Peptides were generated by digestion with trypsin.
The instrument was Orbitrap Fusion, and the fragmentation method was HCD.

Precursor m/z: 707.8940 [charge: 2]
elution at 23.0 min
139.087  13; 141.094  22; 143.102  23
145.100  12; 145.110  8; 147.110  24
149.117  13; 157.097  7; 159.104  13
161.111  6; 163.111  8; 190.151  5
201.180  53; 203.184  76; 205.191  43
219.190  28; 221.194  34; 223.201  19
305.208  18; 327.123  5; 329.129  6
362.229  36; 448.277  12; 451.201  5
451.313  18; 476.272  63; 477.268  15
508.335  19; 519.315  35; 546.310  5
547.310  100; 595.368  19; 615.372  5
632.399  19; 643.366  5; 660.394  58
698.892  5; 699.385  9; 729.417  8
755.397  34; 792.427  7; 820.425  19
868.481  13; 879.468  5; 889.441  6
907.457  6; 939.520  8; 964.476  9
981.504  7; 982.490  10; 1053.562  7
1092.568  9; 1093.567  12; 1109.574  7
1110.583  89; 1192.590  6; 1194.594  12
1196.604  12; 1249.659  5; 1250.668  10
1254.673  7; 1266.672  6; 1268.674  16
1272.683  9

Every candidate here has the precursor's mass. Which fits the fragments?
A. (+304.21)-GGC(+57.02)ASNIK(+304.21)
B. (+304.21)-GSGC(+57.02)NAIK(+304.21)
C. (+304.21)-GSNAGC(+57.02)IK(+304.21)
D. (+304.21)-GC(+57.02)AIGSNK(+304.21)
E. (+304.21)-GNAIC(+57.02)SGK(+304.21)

Option E. Per candidate, the matched b and y ions number 4 for A, 4 for B, 4 for C, 4 for D and 14 for E.

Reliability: high
Fragment assignments:
b_3+: 547.310
b_2+: 476.272
b_4+: 660.394
b_1+: 362.229
a_3+: 519.315
y_4+: 755.397
y_3+: 595.368
y_2+: 508.335
a_4+: 632.399
b_5+: 820.425
y_1+: 451.313
y_5+: 868.481
a_2+: 448.277
b_7+: 964.476
prec-NH3++: 699.385
y_6+: 939.520
y_7+: 1053.562
a_5+: 792.427
b_6+: 907.457
b_6-H2O+: 889.441
prec-H2O++: 698.892
b_4-NH3+: 643.366